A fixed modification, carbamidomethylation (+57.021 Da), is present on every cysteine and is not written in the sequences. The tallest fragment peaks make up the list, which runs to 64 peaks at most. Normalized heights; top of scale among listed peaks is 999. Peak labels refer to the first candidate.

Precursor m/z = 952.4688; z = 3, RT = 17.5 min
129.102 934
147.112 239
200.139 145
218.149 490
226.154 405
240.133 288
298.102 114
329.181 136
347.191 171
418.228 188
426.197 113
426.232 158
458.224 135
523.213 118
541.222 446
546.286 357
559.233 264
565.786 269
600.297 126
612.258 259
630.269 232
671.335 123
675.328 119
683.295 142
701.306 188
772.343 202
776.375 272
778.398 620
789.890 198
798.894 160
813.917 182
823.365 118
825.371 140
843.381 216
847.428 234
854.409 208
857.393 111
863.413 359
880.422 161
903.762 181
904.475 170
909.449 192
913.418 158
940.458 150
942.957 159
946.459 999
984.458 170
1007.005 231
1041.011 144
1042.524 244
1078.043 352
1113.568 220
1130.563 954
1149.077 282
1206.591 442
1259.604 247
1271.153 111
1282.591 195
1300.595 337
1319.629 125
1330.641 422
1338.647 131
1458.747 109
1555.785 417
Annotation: 129.10 [y1-H2O] | 147.11 [y1] | 200.14 [y2-H2O] | 218.15 [y2] | 226.15 [PK internal] | 298.10 [b3-H2O] | 329.18 [y3-H2O] | 347.19 [y3] | 418.23 [y4] | 426.20 [b4-H2O] | 426.23 [EAPK internal] | 458.22 [AKEE internal] | 541.22 [b5-H2O] | 546.29 [y6] | 559.23 [b5] | 565.79 [y11(2+)] | 612.26 [b6-H2O] | 630.27 [b6] | 675.33 [y7] | 683.30 [b7-H2O] | 701.31 [b7] | 772.34 [b8] | 776.38 [y8] | 778.40 [y15(2+)] | 789.89 [b16-H2O(2+)] | 798.89 [b16(2+)] | 813.92 [y16(2+)] | 825.37 [b9-H2O] | 843.38 [b9] | 847.43 [y25(3+)] | 854.41 [b17-H2O(2+)] | 863.41 [b17(2+)] | 904.48 [y9] | 909.45 [y27(3+)] | 942.96 [y18(2+)] | 946.46 [precursor-H2O(3+)] | 1007.01 [y19(2+)] | 1042.52 [y20(2+)] | 1078.04 [y21(2+)] | 1113.57 [y22(2+)] | 1130.56 [y11] | 1149.08 [y23(2+)] | 1206.59 [y24(2+)] | 1259.60 [y12] | 1282.59 [b13-H2O] | 1300.60 [b13] | 1319.63 [b26(2+)] | 1330.64 [y13] | 1458.75 [y14] | 1555.79 [y15]
Possible sequences:
* EGEKDAAAAKEEAPKAEPEKTEGAAEAK (prob. 0.99)
Modified residues: none; Calculated monoisotopic mass: 2854.3832 Da; Precursor error: +0.5 ppm; Matched intensity: 87%; Bonds covered: 23 of 27; Source protein: Brain acid soluble protein 1 (BASP1, P80723); Location: 70-97; Measured neutral mass: 2854.385 Da; Stretches of unproven order: G2-E3, P18-E19, G23-A24

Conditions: Origin (species): Homo sapiens. Sample details: clinical group: histologically normal; time: fetal; material: testis; extract: basic reversed-phase peptide fractionation; method: basic reversed-phase fractionation, LTQ Orbitrap Elite; fraction: 17. Enzyme: trypsin. The technique used to fragment the peptides was HCD.